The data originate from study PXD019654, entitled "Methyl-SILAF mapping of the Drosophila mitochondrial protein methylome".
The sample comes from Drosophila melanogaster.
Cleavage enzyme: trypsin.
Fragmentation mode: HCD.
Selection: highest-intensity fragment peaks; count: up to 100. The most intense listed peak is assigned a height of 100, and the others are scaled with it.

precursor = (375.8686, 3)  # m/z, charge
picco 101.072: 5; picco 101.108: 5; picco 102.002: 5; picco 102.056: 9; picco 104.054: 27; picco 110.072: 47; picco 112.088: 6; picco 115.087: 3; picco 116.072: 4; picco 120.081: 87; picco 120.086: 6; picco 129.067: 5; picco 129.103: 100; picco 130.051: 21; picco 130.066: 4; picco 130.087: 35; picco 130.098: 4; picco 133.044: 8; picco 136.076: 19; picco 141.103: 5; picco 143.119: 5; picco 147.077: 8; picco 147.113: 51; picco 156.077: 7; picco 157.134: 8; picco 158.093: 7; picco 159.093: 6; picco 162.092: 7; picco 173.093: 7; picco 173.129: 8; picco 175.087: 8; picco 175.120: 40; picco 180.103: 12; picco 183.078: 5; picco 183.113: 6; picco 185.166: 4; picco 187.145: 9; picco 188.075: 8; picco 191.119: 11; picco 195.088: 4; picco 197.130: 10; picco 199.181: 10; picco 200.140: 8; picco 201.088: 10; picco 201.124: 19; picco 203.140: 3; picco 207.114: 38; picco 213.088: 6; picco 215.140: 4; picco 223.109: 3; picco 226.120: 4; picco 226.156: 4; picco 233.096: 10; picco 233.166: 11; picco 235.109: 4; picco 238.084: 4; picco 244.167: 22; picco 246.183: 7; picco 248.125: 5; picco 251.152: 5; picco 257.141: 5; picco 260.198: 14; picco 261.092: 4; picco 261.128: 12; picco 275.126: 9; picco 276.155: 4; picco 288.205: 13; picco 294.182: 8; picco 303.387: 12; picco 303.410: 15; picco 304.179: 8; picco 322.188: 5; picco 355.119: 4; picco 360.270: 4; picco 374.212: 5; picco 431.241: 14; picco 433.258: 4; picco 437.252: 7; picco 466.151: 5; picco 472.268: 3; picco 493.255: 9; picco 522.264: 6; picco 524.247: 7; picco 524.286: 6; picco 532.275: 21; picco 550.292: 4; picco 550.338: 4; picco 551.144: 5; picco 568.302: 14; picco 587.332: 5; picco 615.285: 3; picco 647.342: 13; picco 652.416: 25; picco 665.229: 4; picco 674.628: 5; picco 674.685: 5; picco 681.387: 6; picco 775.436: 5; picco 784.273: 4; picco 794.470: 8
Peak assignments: 101.108 immonium K, 102.056 immonium E, 104.054 immonium M, 110.072 immonium H, 120.081 immonium F, 129.103 y1-H2O, 130.087 y1-NH3, 147.113 y1, 233.096 a2, 261.092 b2, 294.182 y2, 431.241 y3, 433.258 y7++, 550.292 y4-H2O, 568.302 y4, 681.387 y5, 794.470 y6
Sequences that fit:
* MEALIHHFK (very high)
Modified residues: none
Calculated monoisotopic mass: 1124.5801 Da
Intensity explained: 38%
Bond coverage: 7 of 8
Taxon: Drosophila melanogaster
Neutral mass: 1124.584 Da
Residues the ladder does not order: M1-E2